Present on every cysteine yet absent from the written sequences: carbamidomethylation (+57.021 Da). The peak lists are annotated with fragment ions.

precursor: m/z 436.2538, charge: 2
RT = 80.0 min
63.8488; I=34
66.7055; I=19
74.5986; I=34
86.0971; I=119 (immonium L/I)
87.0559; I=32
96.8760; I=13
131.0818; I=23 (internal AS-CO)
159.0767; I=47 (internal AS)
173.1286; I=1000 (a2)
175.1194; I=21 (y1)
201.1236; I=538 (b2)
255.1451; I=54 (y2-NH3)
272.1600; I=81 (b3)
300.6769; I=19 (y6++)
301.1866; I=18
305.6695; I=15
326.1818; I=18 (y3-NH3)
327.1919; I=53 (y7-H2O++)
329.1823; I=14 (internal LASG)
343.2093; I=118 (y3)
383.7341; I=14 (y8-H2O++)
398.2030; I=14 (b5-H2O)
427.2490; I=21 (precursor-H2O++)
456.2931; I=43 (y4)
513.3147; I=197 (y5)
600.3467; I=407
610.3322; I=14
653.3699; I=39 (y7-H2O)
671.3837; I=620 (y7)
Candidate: SLASGIAPR [99%]
Modifications: none
Calculated monoisotopic mass: 870.4923 Da
Error: +0.8 ppm
Cleavages seen: 6 of 8

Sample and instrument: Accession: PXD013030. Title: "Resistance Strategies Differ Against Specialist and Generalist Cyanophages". The sample: organism: Synechococcus; treatment: cyanophage infection. Proteins were proteolysed with trypsin. Measured on Q Exactive (HCD).